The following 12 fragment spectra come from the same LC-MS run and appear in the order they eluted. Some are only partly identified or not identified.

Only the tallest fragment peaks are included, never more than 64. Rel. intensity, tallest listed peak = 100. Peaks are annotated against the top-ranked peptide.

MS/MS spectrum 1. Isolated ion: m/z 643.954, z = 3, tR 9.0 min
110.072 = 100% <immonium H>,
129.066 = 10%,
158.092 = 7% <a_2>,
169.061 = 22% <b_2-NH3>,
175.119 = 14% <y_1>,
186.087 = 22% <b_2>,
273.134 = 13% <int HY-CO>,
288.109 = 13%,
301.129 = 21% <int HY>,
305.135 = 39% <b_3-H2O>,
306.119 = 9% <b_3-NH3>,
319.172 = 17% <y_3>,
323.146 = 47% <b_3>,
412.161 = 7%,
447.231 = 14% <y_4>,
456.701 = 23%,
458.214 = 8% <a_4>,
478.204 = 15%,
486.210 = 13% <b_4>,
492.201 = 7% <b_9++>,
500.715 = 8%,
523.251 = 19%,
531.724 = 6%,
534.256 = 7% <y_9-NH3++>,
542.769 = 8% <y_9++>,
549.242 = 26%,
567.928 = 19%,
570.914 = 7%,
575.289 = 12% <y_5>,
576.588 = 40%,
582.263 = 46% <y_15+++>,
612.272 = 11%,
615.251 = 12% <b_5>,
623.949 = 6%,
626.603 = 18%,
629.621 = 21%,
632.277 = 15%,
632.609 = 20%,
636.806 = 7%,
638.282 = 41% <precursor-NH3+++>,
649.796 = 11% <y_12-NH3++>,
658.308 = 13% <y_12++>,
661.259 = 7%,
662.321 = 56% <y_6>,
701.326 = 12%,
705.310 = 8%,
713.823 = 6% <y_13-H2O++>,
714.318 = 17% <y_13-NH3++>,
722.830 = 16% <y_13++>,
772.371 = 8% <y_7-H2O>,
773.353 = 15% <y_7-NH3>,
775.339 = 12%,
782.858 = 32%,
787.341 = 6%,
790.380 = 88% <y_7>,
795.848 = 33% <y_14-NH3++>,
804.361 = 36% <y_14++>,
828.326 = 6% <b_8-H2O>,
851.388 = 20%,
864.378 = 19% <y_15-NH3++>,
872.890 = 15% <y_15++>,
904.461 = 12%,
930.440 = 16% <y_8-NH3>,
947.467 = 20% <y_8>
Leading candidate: GQHYEGSSHR[Deamidated]QSQQGSR
How sure: secure, 98%
Lower-ranked matches: -
Elemental formula: C76H116N30O30
Matched intensity: 68%
Source protein: Cornulin (CRNN, Q9UBG3)

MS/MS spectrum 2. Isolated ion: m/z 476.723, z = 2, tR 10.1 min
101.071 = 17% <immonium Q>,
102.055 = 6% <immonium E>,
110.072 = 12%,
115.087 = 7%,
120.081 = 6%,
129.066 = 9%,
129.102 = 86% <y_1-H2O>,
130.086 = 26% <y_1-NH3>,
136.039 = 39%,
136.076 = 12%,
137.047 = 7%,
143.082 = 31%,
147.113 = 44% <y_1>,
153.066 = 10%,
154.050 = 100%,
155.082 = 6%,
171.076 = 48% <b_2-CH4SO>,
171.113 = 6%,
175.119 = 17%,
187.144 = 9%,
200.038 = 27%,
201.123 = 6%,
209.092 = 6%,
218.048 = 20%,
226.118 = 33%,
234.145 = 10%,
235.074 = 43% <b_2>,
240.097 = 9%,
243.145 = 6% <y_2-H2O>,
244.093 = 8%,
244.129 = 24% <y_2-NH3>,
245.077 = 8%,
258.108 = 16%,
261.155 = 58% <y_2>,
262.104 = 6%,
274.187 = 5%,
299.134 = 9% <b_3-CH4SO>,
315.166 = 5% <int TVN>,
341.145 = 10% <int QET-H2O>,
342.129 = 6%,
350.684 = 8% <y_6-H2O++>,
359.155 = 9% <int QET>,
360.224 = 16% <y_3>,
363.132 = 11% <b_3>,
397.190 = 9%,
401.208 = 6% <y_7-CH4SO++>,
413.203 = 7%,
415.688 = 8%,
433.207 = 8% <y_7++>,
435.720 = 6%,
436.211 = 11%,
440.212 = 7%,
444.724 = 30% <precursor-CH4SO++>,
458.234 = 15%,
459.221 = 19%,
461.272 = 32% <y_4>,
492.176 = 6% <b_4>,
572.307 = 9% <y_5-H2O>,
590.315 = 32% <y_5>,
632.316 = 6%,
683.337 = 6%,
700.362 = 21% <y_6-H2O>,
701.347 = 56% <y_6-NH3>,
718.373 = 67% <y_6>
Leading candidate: SM[Oxidation]QETVNK
How sure: secure, 99%
Lower-ranked matches: -
Elemental formula: C37H65N11O16S
Matched intensity: 57%
Source protein: CAP-Gly domain-containing linker protein 1 (CLIP1, P30622)

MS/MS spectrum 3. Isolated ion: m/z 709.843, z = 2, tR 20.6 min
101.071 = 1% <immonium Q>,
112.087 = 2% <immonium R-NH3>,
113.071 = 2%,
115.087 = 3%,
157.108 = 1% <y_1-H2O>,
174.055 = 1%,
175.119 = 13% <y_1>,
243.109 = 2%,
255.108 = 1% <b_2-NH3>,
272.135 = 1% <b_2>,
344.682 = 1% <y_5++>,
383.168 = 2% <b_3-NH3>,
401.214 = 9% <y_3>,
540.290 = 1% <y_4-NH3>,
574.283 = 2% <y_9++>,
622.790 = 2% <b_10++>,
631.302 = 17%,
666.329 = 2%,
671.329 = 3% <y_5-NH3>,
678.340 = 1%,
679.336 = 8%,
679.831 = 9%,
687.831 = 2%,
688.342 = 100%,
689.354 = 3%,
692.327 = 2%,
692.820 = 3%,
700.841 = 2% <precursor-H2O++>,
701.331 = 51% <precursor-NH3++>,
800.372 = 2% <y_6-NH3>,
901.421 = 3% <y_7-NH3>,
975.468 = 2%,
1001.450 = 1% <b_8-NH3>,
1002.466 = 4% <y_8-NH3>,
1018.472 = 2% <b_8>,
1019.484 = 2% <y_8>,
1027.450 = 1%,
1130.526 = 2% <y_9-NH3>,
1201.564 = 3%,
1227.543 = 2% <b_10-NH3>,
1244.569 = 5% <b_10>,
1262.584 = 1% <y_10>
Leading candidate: RN[Deamidated]QTTEMRPER
How sure: secure, 99%
Lower-ranked matches: -
Elemental formula: C55H95N21O21S
Matched intensity: 42%
Source protein: Cornulin (CRNN, Q9UBG3)

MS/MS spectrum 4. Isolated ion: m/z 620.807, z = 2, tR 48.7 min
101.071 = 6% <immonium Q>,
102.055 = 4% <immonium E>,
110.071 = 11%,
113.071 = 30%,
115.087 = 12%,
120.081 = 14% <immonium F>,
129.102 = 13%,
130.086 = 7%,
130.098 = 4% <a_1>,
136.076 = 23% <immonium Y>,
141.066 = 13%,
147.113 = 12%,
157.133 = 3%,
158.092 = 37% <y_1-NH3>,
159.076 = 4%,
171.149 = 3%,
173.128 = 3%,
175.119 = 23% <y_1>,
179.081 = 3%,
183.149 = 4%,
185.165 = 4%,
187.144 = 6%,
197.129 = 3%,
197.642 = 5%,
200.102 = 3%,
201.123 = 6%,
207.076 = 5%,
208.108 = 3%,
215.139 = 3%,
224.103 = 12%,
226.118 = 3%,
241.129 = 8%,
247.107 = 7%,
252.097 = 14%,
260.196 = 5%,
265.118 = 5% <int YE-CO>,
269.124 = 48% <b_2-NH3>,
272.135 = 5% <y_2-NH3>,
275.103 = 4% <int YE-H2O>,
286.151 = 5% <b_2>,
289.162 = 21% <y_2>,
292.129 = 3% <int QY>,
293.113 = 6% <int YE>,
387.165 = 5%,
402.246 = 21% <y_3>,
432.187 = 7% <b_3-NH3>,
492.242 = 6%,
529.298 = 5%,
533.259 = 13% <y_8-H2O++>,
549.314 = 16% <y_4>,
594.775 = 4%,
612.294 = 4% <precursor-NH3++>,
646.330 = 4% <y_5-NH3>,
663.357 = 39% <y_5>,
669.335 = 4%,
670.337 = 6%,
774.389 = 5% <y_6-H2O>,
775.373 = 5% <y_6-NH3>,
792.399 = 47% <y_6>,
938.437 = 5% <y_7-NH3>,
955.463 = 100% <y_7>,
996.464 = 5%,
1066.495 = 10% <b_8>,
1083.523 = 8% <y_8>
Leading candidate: R[Deamidated]QYENFINR
How sure: secure, 99%
Lower-ranked matches: -
Elemental formula: C54H81N17O17
Matched intensity: 67%
Source protein: Periplakin (PPL, O60437)

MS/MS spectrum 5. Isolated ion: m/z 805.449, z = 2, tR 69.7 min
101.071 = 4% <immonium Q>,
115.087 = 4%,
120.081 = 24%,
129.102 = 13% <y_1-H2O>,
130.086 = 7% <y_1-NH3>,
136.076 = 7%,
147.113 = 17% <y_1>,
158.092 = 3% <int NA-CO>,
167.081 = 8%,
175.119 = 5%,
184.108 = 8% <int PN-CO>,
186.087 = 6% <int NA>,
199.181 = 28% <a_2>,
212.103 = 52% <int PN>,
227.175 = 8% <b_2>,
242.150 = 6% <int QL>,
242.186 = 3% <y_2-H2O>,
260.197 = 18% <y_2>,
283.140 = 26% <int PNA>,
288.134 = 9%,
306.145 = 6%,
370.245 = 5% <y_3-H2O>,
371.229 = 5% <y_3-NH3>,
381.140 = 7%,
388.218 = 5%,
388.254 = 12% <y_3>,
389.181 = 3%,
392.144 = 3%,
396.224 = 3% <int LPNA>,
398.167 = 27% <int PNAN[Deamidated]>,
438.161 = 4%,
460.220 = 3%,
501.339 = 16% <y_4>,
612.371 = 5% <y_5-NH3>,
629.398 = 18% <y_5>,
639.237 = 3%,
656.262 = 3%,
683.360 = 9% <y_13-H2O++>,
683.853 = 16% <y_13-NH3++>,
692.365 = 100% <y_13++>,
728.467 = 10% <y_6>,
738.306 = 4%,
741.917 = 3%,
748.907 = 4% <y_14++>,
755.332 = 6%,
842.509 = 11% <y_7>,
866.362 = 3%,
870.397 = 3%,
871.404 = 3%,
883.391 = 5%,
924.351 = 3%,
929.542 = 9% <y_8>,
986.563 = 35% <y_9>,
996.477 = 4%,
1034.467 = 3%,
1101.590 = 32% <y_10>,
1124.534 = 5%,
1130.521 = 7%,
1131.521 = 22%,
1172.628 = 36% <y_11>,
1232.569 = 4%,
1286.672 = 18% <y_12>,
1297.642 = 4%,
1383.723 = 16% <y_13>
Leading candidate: LLPNAN[Deamidated]GSNVQLQLK
How sure: secure, 99%
Lower-ranked matches: -
Elemental formula: C70H120N20O23
Matched intensity: 77%
Source protein: Transmembrane protease serine 11B (TMPRSS11B, Q86T26)

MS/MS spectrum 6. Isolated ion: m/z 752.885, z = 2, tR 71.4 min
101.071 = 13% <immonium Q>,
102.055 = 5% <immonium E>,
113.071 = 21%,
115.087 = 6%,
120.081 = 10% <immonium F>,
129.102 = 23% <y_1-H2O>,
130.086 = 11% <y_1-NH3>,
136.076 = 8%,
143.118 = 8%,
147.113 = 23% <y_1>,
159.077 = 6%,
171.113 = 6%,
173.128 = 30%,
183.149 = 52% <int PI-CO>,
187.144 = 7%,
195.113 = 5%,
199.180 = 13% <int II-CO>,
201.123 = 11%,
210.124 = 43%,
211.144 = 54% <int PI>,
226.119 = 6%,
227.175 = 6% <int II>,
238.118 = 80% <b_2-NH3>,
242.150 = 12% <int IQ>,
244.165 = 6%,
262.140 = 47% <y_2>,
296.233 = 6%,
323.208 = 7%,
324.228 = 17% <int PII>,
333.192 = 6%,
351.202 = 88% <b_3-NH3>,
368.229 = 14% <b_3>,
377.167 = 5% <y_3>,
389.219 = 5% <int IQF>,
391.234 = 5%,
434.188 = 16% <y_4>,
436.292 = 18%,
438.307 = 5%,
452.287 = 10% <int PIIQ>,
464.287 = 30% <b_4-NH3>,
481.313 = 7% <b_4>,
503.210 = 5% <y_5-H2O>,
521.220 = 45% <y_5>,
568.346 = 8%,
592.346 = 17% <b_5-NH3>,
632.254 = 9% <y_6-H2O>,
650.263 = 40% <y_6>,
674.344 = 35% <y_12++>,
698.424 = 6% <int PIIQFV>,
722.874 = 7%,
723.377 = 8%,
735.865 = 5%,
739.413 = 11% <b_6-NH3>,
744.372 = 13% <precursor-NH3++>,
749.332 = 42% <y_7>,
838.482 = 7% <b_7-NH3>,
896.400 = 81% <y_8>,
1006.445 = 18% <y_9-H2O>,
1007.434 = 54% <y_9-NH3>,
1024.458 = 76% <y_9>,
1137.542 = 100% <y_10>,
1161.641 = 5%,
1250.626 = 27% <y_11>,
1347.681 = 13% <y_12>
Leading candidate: R[Deamidated]PIIQFVESGDDK
How sure: secure, 99%
Lower-ranked matches: -
Elemental formula: C66H105N17O23
Matched intensity: 83%
Source protein: Tripartite motif-containing protein 29 (TRIM29, Q14134)

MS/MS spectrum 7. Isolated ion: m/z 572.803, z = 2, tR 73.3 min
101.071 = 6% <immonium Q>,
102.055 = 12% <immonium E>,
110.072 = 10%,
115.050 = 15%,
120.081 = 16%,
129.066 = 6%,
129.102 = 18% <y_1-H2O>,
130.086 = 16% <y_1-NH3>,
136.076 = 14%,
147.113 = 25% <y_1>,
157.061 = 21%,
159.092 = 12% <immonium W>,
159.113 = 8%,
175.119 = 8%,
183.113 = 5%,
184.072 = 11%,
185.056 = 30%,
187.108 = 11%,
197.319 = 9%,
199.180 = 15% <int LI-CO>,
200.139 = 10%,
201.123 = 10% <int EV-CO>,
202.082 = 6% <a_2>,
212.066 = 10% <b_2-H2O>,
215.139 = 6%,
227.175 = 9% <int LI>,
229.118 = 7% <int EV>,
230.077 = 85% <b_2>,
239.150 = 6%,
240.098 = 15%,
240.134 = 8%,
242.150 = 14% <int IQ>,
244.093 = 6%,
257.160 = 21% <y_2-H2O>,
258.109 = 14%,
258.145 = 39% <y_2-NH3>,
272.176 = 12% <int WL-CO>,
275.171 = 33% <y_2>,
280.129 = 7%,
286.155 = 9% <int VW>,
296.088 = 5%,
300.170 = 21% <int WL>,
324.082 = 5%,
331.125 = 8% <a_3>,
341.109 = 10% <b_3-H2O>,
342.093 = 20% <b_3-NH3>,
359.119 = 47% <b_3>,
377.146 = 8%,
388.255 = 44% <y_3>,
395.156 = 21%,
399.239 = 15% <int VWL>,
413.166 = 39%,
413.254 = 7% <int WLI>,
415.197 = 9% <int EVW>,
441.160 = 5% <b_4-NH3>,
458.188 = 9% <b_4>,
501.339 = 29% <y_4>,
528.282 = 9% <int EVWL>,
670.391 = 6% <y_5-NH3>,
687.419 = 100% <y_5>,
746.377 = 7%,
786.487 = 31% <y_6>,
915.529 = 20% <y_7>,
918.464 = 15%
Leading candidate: NN[Deamidated]EVWLIQK
How sure: favoured, 65%
Lower-ranked matches: N[Deamidated]NEVWLIQK [outside chance, 35%]
The peaks do not settle the modification site.
Source protein: Heme-binding protein 2 (HEBP2, Q9Y5Z4)

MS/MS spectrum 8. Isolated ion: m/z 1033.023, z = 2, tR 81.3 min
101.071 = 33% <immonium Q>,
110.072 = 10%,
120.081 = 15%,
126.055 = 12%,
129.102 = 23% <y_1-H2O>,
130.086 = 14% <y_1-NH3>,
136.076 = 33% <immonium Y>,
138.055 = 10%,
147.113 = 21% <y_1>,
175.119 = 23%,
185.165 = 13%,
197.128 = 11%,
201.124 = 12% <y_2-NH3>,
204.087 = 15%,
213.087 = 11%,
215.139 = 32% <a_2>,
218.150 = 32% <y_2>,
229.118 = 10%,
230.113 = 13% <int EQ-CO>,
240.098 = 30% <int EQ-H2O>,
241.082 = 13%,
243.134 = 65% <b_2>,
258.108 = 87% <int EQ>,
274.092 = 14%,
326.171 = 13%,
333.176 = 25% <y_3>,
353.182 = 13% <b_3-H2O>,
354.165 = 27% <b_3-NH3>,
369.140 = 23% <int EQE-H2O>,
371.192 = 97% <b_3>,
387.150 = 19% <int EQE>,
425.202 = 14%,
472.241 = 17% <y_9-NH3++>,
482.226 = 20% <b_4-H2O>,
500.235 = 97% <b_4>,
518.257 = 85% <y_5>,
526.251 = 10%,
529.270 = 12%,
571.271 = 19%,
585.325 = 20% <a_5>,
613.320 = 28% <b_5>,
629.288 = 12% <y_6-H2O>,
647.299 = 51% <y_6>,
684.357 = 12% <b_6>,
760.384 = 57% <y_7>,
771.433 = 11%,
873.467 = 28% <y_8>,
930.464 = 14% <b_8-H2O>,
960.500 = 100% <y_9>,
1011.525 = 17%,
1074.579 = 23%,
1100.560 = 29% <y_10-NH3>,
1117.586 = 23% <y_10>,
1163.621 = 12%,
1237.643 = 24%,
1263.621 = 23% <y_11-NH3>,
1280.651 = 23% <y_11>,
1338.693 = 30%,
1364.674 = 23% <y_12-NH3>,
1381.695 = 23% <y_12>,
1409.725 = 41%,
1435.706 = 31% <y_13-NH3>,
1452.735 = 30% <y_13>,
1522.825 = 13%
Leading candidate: LEQEIATYR[Deamidated]SLLEGQDAK
How sure: secure, 99%
Lower-ranked matches: -
Elemental formula: C89H145N23O33
Matched intensity: 77%

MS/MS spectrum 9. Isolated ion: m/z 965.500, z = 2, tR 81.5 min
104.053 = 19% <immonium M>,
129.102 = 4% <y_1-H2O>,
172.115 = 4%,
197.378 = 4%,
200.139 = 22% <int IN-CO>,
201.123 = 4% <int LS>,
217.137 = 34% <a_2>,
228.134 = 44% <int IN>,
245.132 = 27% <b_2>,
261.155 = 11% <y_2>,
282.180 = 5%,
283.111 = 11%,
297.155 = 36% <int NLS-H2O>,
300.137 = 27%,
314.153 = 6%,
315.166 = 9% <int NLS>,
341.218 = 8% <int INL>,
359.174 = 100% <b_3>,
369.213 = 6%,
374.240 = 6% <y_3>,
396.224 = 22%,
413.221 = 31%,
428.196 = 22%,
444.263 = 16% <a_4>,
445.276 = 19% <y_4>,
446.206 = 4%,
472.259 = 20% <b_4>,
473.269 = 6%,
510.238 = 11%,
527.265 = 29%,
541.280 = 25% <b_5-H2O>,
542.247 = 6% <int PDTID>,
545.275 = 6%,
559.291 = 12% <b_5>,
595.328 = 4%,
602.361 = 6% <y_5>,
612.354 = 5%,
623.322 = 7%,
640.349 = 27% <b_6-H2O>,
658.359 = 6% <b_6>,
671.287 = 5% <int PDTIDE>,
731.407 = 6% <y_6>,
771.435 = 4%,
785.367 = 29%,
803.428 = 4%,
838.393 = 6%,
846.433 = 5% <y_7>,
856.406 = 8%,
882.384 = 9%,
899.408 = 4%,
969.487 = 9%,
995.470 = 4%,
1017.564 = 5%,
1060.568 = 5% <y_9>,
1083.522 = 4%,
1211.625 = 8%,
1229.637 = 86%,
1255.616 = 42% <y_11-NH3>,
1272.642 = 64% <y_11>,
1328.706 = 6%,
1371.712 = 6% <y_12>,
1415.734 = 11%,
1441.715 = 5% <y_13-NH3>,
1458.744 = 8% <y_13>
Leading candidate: MINLSVPDTIDER[Deamidated]AINK
How sure: secure, 98%
Lower-ranked matches: -
Elemental formula: C82H140N22O29S
Matched intensity: 60%
Source protein: Plastin-3 (PLS3, P13797)

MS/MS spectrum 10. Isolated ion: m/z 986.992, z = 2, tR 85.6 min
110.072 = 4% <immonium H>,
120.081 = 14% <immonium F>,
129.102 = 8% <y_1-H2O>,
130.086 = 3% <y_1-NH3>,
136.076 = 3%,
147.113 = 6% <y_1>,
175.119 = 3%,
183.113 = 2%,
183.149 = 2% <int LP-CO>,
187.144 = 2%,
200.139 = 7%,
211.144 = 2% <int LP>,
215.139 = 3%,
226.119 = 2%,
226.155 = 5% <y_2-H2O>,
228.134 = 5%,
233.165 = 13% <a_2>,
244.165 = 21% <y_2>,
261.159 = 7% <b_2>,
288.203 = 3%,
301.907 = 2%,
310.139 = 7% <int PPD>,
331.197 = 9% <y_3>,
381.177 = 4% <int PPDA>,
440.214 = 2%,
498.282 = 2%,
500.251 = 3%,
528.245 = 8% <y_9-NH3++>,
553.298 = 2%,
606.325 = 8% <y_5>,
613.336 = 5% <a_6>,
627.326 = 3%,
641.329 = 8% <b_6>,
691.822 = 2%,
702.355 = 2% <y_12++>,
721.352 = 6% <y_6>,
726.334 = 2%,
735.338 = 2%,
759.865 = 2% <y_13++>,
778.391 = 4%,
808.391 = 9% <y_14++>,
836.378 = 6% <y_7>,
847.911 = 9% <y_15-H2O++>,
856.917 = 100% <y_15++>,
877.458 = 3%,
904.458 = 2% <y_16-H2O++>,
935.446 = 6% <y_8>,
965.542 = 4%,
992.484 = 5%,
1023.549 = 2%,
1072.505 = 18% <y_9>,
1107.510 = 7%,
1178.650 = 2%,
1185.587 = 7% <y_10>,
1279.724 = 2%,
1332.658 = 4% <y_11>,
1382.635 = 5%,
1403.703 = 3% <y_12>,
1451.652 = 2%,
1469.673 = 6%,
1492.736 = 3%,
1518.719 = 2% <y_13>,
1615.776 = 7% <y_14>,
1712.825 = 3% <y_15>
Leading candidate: FLPPDAFIHVDDFQSPK
How sure: secure, 99%
Lower-ranked matches: -
Elemental formula: C94H133N21O26
Matched intensity: 77%

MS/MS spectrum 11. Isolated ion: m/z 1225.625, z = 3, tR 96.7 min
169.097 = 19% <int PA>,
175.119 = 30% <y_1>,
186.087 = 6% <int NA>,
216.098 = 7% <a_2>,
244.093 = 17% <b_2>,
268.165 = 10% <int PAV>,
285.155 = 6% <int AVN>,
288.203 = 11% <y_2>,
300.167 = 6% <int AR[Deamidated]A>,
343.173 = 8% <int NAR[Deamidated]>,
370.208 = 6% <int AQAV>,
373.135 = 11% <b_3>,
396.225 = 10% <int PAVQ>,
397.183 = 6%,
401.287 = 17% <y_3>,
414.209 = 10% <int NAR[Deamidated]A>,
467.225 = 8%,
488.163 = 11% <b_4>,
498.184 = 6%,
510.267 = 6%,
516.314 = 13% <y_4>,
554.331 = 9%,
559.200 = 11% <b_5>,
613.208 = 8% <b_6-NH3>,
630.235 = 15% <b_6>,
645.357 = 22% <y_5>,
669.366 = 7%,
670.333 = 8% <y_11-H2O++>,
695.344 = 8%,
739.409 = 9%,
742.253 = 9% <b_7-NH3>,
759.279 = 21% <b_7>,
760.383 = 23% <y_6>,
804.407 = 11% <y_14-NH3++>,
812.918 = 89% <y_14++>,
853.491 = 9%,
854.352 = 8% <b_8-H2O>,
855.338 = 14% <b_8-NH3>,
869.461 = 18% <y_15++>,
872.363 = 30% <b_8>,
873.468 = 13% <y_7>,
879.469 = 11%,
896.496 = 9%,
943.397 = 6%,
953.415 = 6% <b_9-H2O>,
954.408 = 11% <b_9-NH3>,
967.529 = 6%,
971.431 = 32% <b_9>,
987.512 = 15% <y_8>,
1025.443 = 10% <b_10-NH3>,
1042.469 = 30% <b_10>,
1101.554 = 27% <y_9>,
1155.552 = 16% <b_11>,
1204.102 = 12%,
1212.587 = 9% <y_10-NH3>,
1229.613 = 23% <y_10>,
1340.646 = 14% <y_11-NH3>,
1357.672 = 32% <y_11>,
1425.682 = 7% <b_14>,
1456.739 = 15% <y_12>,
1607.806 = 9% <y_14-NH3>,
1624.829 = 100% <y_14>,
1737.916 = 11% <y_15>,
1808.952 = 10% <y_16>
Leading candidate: NEEDAAELVALAQAVNAR[Deamidated]ALPAVQQNNLDEDLIR
How sure: secure, 99%
Lower-ranked matches: -
Elemental formula: C155H256N46O57
Matched intensity: 89%
Source protein: Ubiquitin-like modifier-activating enzyme 1 (UBA1, P22314)

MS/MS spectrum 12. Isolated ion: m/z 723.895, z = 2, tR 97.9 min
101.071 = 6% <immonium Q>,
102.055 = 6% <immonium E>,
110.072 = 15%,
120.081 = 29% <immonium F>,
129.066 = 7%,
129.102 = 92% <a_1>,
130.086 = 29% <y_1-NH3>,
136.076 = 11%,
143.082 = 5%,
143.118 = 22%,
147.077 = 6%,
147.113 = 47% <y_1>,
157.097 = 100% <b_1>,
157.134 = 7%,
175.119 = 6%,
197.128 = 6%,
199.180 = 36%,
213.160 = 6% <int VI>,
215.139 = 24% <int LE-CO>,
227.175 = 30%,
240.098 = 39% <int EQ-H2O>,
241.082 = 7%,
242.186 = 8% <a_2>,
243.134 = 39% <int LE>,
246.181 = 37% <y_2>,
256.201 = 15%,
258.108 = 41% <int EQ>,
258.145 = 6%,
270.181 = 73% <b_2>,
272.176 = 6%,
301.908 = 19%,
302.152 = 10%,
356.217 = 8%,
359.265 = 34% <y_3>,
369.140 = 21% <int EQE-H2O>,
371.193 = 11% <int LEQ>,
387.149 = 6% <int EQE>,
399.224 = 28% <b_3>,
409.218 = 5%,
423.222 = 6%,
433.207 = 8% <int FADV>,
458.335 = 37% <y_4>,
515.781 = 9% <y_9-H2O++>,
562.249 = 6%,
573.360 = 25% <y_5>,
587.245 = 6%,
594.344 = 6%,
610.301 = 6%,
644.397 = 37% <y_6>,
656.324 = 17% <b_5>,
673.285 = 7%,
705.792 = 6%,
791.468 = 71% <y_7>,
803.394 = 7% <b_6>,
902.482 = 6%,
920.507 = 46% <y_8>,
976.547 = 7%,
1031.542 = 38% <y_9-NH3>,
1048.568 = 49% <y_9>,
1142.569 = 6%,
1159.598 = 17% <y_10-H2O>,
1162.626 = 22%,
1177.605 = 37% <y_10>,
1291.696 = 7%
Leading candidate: [Carbamyl]-LLEQEFADVIVK
How sure: secure, 99%
Lower-ranked matches: -
Elemental formula: C66H107N15O21
Matched intensity: 77%
Source protein: Cornulin (CRNN, Q9UBG3)

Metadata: The sample was taken from Homo sapiens. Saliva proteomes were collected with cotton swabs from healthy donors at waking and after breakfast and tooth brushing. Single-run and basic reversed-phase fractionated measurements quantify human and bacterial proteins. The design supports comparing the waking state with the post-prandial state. Conditions of this sample: material: saliva; clinical group: healthy; fraction: 5. The protease used was trypsin. Frag. method: HCD.